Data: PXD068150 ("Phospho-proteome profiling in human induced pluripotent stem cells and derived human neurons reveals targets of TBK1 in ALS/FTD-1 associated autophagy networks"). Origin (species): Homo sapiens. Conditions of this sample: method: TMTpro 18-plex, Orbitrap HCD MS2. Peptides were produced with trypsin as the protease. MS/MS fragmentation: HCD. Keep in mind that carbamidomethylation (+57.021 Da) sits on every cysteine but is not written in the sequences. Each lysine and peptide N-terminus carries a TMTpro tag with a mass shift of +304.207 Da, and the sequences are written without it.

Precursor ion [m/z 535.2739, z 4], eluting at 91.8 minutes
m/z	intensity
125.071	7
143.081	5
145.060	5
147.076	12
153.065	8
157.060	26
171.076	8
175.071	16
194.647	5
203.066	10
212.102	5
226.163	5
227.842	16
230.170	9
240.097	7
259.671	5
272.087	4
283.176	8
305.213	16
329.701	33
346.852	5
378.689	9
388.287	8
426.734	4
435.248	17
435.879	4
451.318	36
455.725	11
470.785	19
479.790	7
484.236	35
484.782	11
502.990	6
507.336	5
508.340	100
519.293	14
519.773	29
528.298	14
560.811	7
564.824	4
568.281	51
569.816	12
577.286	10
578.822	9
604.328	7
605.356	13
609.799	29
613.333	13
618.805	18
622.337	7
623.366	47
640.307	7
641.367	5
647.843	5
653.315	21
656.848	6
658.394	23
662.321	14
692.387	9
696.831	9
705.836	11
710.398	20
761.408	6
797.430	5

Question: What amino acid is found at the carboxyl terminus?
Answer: Lysine (K).

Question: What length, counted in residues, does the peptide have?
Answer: It contains 16 residues.

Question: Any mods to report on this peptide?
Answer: Yes, modified as follows: phosphorylation on S4.

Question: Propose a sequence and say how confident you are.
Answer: GRAS[Phospho]PGGVSTSSSDGK (prob. 0.99)

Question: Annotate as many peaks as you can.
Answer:
internal SS-28 147.08
internal SS-18 157.06
internal SS 175.07
internal SD 203.07
internal PGG 212.10
y1^2 226.16
b2^2 259.67
whole tag 305.21
b4-98^2 329.70
b4^2 378.69
b7-98^2 435.25
y1 451.32
b6^2 455.73
b7^2 484.24
b8-98^2 484.78
y2 508.34
b9-98^2 528.30
b9-18^2 568.28
b9^2 577.29
b10-98^2 578.82
y3-18 605.36
b10-18^2 618.81
b11-98^2 622.34
y3 623.37
b4-98 658.39
b11-18^2 662.32
y4-18 692.39
b12-18^2 705.84
y4 710.40
y5 797.43

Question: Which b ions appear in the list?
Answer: b2, b4, b6, b7 and b9.